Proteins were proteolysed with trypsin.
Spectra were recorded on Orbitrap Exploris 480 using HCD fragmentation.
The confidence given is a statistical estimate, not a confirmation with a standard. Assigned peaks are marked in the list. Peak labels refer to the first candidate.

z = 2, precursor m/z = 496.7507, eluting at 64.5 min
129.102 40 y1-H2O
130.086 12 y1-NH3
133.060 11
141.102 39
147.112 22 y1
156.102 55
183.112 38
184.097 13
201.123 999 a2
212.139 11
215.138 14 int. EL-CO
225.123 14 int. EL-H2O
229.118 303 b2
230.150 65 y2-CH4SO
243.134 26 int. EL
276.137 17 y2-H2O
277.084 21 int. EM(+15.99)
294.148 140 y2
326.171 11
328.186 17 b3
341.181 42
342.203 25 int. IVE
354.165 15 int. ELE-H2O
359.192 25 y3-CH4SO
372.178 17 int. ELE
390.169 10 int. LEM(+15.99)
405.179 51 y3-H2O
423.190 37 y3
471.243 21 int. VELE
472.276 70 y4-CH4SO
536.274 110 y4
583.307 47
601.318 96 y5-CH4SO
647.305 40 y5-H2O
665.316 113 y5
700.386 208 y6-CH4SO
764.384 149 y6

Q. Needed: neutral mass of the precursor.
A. 991.487 Da. Working: subtract the proton mass 1.00728 from the m/z, then multiply by 2.

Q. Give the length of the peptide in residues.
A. 8 residues long.

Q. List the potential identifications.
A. DIVELEM(+15.99)K
Conf.: secure

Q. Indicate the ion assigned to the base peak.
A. The signal at m/z 201.123 is annotated a2: the first 2 residues (DI), charge 1+, minus CO.

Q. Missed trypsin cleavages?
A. None present.

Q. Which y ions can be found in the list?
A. y1, y2, y3, y4, y5 and y6.